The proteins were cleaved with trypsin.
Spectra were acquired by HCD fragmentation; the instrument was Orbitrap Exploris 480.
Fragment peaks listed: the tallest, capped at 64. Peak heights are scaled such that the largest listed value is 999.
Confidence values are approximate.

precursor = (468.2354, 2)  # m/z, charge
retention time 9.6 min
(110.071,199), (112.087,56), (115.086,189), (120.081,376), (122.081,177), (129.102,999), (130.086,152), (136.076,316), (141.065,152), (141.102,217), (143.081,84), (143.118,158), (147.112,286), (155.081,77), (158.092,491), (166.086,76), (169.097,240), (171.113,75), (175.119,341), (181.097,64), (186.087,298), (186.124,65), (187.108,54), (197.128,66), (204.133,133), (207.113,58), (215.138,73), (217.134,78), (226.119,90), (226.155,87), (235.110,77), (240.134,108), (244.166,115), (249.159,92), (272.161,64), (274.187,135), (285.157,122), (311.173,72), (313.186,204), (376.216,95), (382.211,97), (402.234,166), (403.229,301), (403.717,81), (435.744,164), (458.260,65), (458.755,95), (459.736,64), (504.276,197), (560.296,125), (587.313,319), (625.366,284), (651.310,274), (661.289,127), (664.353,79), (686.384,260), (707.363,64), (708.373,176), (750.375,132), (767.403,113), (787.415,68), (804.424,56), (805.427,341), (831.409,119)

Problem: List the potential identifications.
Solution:
  NAVM(ox)TEVR: almost certain

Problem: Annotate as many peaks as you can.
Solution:
* 112.087 = imm. R-17
* 158.092 = a2
* 175.119 = y1
* 186.087 = b2
* 274.187 = y2
* 285.157 = b3
* 403.229 = y3
* 504.276 = y4
* 587.313 = y5-64
* 651.310 = y5
* 686.384 = y6-64
* 750.375 = y6